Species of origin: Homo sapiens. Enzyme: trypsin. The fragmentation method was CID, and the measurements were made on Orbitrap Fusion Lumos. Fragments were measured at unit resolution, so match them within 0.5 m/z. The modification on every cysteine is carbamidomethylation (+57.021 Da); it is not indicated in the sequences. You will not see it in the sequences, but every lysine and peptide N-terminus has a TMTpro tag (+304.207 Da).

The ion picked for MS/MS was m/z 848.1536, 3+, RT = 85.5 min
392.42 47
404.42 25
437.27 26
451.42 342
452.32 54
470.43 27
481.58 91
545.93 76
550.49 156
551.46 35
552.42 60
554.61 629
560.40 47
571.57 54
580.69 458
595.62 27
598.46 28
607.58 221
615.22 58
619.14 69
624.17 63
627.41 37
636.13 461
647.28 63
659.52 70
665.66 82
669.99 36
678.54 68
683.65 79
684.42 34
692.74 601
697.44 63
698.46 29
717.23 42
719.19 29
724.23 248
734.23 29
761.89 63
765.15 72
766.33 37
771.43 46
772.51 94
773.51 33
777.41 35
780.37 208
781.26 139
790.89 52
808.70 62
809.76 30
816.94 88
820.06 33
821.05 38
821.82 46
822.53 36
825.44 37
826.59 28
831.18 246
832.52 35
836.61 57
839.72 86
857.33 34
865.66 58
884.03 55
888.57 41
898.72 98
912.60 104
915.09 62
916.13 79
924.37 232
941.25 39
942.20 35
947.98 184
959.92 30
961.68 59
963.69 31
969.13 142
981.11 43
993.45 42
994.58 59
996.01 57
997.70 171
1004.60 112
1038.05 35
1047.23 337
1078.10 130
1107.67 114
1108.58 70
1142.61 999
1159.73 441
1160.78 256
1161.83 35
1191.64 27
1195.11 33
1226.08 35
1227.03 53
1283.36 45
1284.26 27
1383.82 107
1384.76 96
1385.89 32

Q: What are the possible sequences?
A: {"SPASPLNNQGIPTPAQLTK": "firm"}

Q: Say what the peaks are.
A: b1 = 392.42 | y1 = 451.42 | y1 M+1 = 452.32 | y6^2+ = 481.58 | y2 = 552.42 | b3 = 560.40 | y8^2+ = 580.69 | b9^2+ = 607.58 | b10^2+ = 636.13 | y10^2+ or y3 = 665.66 | b11^2+ = 692.74 | b14-H2O^2+ = 831.18 | y6 = 961.68 | y8 = 1159.73 | y8 M+1 = 1160.78 | b11 = 1383.82 | b11 M+1 = 1384.76

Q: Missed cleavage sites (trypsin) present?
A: It has none.

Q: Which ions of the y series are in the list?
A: y1, y2, y6 and y8.

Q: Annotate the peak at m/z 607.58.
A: It is b9^2+ at m/z 607.58: the first 9 residues (SPASPLNNQ), charge 2+.